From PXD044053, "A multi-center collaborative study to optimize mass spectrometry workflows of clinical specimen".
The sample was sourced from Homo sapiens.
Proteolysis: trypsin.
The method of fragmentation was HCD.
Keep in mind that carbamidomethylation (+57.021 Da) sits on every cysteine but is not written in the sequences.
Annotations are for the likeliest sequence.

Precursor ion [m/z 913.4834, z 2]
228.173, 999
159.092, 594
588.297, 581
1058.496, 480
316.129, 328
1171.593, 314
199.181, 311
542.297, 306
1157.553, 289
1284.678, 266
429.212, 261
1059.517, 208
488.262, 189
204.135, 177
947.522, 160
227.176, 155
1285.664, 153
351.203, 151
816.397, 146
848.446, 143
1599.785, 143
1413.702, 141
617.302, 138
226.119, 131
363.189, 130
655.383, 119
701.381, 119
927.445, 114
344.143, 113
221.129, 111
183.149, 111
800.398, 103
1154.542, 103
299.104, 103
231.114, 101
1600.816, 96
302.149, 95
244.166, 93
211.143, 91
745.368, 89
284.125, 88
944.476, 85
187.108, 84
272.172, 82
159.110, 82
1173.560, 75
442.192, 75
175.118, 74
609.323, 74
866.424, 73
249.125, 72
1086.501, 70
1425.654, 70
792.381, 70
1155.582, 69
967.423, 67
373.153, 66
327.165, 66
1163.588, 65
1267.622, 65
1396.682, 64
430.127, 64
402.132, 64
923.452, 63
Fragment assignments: 204.135 [y2]; 351.203 [y3]; 488.262 [y4]; 617.302 [y5]; 745.368 [y6]; 816.397 [y7]; 944.476 [y8]; 1058.496 [y9]; 1171.593 [y10]; 1284.678 [y11]; 1413.702 [y12]; 1599.785 [y13]; 800.398 [y13++]; 227.176 [b2]; 542.297 [b4]; 655.383 [b5]; 187.108 [y2-NH3]; 927.445 [y8-NH3]; 1154.542 [y10-NH3]; 1267.622 [y11-NH3]; 1396.682 [y12-NH3]; 199.181 [a2]; 316.129 [int. WE]; 429.212 [int. IWE]; 159.092 [immonium W]
Best match: LIWELLNQAQEHFGK (0.99)
Formula: C85H128N22O23 | Share of listed intensity explained: 48% | Organism: Homo sapiens | Neutral mass: 1824.952 Da | Peptide ends: one end was not made by the enzyme